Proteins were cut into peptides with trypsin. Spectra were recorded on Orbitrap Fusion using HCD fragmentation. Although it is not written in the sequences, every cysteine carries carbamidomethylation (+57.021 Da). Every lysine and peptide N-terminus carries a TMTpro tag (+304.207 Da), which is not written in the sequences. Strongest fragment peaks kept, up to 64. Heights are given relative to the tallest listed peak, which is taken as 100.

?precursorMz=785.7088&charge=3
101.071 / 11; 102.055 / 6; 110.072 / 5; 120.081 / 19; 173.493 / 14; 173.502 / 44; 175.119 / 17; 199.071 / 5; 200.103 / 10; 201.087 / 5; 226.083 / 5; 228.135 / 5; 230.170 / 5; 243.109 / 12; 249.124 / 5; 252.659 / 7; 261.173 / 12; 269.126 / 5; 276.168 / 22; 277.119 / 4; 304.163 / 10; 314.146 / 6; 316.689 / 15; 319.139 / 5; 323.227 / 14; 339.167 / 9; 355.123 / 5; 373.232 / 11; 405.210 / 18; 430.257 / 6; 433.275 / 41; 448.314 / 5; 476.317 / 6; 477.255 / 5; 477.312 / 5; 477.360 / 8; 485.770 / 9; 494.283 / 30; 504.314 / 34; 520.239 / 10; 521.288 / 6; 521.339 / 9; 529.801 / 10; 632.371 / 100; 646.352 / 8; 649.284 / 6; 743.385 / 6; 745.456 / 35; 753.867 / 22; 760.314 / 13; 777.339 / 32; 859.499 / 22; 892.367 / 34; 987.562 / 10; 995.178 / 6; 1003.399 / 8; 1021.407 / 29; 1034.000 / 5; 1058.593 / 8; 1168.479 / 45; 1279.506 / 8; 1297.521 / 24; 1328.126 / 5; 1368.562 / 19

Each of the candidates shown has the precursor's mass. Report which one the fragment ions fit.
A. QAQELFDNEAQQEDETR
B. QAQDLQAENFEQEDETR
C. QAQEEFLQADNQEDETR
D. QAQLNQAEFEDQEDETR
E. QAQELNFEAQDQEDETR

D
Matches (b and y ions) = 9 for A, 9 for B, 9 for C, 18 for D and 10 for E.

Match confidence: 0.99
Labelled peaks: y_1 175.119 | y_2 276.168 | y_3 405.210 | y_4 520.239 | y_5 649.284 | y_6 777.339 | y_7 892.367 | y_8 1021.407 | y_9 1168.479 | y_10 1297.521 | y_11 1368.562 | b_1 433.275 | b_2 504.314 | b_3 632.371 | b_4 745.456 | b_5 859.499 | b_6 987.562 | b_7 1058.593 | y_6-NH3 760.314 | y_8-H2O 1003.399 | y_10-H2O 1279.506 | a_2 476.317 | internal AQ 200.103 | internal AE 201.087 | internal LN 228.135 | internal NQ 243.109 | internal EF-CO 249.124 | internal EF 277.119 | internal NQA 314.146 | imm Q 101.071 | imm E 102.055 | imm F 120.081